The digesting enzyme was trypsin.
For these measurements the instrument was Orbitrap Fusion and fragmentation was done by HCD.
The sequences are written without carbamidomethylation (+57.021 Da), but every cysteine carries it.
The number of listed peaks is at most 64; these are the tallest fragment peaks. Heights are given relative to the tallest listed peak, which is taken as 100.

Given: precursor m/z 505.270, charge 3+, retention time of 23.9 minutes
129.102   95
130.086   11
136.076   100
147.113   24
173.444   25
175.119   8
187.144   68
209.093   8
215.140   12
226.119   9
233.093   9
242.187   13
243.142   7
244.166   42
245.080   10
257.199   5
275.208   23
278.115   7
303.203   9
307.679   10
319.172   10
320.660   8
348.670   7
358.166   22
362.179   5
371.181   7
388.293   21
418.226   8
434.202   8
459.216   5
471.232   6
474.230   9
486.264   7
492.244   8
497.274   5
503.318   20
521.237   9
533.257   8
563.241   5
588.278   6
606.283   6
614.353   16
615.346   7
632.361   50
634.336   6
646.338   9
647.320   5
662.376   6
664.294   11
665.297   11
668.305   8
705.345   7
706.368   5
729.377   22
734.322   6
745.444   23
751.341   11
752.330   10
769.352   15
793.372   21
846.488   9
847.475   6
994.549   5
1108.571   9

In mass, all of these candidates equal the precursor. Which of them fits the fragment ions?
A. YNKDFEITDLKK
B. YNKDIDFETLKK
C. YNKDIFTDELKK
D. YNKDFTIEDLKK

D fits best.

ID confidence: confident
Assignments: y(1) at 147.113 | y(2) at 275.208 | y(3) at 388.293 | y(4) at 503.318 | y(5) at 632.361 | y(6) at 745.444 | y(7) at 846.488 | b(2) at 278.115 | b(4) at 521.237 | b(5) at 668.305 | b(6) at 769.352 | y(1)-18 at 129.102 | y(1)-17 at 130.086 | y(2)-18 at 257.199 | y(5)-18 at 614.353 | y(5)-18^2 at 307.679 | b(6)-18 at 751.341 | b(6)-17 at 752.330 | int. KDFT at 492.244 | imm(Y) at 136.076